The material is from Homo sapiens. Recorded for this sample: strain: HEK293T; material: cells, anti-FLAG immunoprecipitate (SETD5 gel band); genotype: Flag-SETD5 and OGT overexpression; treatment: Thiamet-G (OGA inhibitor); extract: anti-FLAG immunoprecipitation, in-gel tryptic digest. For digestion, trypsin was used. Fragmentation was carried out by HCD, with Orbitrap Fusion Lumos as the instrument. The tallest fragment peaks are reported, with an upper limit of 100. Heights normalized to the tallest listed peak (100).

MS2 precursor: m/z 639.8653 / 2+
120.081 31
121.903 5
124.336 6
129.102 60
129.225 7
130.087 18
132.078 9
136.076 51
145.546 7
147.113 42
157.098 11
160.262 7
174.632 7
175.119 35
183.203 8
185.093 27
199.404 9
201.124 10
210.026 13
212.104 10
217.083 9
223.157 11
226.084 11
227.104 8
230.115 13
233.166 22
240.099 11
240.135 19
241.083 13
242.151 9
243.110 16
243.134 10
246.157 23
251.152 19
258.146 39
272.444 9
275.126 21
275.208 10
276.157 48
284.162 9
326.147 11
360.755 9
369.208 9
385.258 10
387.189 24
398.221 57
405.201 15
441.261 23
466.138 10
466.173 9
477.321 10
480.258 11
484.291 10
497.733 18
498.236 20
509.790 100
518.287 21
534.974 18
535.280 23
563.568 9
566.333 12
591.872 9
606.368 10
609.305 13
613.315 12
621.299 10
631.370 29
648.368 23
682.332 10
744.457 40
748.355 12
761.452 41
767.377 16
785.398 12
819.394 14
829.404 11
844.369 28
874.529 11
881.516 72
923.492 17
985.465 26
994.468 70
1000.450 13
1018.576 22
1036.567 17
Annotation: y1 +K 147.113 | y2 +E 276.157 | y3 +E 405.201 | y4 +I 518.287 | y5 +I 631.370 | y6 +L 744.457 | y7 +H 881.516 | y7^2 441.261 | y8 +H 1018.576 | y8^2 509.790 | y9^2 +L 566.333 | b3 +FLH 398.221 | b4 +H 535.280 | b5 +L 648.368 | b6 +I 761.452 | b7 +I 874.529 | y1-H2O 129.102 | y1-NH3 130.087 | y2-H2O 258.146 | y3-H2O 387.189 | a2 233.166 | int(LH-CO) 223.157 | int(IE) 243.134 | int(LH) 251.152 | int(HH) 275.126 | int(HLII) 477.321 | Imm-F 120.081
Top candidate: FLHHLIIEEK [99%]
Modifications: none
Calculated monoisotopic mass: 1277.7132 Da
Mass error: +2.2 ppm
Explained intensity: 51%
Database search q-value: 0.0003
From protein: Structural maintenance of chromosomes flexible hinge domain-containing protein 1 (SMCHD1, A6NHR9)
Position in protein: 305-314
Species: Homo sapiens
Order not fixed by the main ion series: none